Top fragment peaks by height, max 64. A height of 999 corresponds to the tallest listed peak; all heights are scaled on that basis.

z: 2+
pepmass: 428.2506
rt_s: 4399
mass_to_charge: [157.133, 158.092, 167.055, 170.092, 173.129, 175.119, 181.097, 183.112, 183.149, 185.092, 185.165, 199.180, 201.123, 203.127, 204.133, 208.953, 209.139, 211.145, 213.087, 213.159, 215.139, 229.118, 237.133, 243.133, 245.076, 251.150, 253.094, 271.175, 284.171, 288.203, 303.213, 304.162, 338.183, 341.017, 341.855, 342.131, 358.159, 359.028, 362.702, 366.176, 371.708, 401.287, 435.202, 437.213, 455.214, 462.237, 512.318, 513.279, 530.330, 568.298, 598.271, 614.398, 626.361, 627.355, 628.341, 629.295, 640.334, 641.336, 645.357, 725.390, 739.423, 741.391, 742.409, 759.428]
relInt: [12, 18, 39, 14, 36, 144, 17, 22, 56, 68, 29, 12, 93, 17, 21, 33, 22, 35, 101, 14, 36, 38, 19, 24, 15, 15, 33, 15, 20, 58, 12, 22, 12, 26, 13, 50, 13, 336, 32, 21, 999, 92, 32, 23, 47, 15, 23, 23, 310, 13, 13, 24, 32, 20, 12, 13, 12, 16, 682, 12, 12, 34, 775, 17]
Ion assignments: y1 175.119, y2 288.203, y3 401.287, y4 530.330, b4 455.214, b5 568.298, y1-NH3 158.092, y2-NH3 271.175, y4-H2O 512.318
Ranked matches:
  EPVEILR (0.90)
Molecular formula: C38H66N10O12 | Monoisotopic mass: 854.4862 Da | Backbone bonds with an ion: 4 of 6 | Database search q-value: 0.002 | Protein match: Hydrogenase large subunit (mbhL2, O67092) | Protein positions: 532-538 | Species: Aquifex aeolicus | Neutral mass: 854.487 Da | Stretches of unproven order: E1-V3

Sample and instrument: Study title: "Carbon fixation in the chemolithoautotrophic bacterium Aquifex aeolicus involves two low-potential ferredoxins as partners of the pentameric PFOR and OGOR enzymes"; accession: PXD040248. Organism of origin: Aquifex aeolicus. The enzyme used for digestion was trypsin. Fragmentation by HCD; spectra measured on Q Exactive.